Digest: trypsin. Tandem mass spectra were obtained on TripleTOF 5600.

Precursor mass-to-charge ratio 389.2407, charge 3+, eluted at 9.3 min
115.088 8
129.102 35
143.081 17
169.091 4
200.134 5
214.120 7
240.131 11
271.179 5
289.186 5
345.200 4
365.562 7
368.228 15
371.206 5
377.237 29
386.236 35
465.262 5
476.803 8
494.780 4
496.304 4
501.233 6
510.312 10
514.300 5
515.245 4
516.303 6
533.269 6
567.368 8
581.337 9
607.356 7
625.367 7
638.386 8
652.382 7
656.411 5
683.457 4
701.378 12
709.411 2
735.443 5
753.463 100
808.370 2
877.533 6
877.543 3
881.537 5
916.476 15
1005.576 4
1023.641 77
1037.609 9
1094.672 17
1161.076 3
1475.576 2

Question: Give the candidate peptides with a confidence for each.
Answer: AAAAKPAAKPAAK, almost certain

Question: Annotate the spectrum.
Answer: 115.088 (a2+); 129.102 (y1-H2O+); 143.081 (b2+); 214.120 (b3+); 271.179 (y3-H2O+); 289.186 (y3+); 365.562 (y12+++); 377.237 (y8++); 386.236 (y4+); 476.803 (y10++); 510.312 (b6+); 581.337 (b7+); 652.382 (b8+); 656.411 (y7+); 753.463 (y8+); 877.533 (b10+); 1023.641 (y11+); 1094.672 (y12+)